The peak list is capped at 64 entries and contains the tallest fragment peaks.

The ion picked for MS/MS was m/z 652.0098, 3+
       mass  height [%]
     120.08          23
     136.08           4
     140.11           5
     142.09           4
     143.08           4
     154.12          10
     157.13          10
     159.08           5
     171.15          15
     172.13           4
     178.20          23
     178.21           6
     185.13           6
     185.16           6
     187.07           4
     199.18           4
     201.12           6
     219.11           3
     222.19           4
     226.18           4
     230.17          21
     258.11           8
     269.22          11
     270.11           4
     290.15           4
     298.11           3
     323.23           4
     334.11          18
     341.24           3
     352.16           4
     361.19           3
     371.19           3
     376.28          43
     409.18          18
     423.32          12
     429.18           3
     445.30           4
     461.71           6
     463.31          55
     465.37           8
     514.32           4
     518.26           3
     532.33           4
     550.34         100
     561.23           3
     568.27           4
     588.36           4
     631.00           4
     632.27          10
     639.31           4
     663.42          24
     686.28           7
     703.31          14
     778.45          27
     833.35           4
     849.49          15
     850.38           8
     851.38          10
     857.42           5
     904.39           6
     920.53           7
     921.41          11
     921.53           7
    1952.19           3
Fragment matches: 120.08: immonium F, 143.08: int AA, 157.13: int AL-CO, 159.08: a2, 185.13: int AL, 187.07: b2, 201.12: int IS, 219.11: int AF, 230.17: whole tag, 258.11: int AAD, 270.11: b3-CH4SO, 290.15: int AAF, 334.11: b3, 361.19: int AAFA, 371.19: int LAAD, 376.28: y1, 429.18: b4-H2O, 445.30: y2-H2O, 463.31: y2, 532.33: y3-H2O, 550.34: y3, 561.23: b5, 568.27: b6-CH4SO, 632.27: b6, 639.31: b7-CH4SO, 663.42: y4, 686.28: b7-NH3, 703.31: b7, 778.45: y5, 833.35: b8-NH3, 849.49: y6, 850.38: b8, 857.42: b9-CH4SO, 904.39: b9-NH3, 920.53: y7, 921.41: b9, 921.53: y7 isotope
Sequence: DAM(ox)LNAAFALAADISSK(tmt) (prob. 0.99)
PTMs: oxidation on M3 and a TMT 6/10/11-plex tag on K17; Monoisotopic mass: 1953.0080 Da; Precursor error: -0.2 ppm; Backbone bonds with an ion: 14 of 16; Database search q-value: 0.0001; From protein: Delta(3,5)-Delta(2,4)-dienoyl-CoA isomerase, mitochondrial (Ech1, O35459); Protein positions: 250-266; Organism: Mus musculus; Measured neutral mass: 1953.008 Da

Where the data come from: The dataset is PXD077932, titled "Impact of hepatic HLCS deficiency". Organism(s): Mus musculus. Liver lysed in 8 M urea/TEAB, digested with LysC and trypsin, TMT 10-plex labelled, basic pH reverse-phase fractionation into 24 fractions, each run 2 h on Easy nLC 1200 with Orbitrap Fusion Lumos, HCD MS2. The sample: run type: fraction series; material: liver; genotype: Hlcs floxed; time: 24 h fasted; tmt mix: eGFP-injected control and iCre-injected Hlcs liver knockout; fraction: 2. Peptides were produced with trypsin as the protease. Spectra were recorded on Orbitrap Fusion Lumos using HCD fragmentation.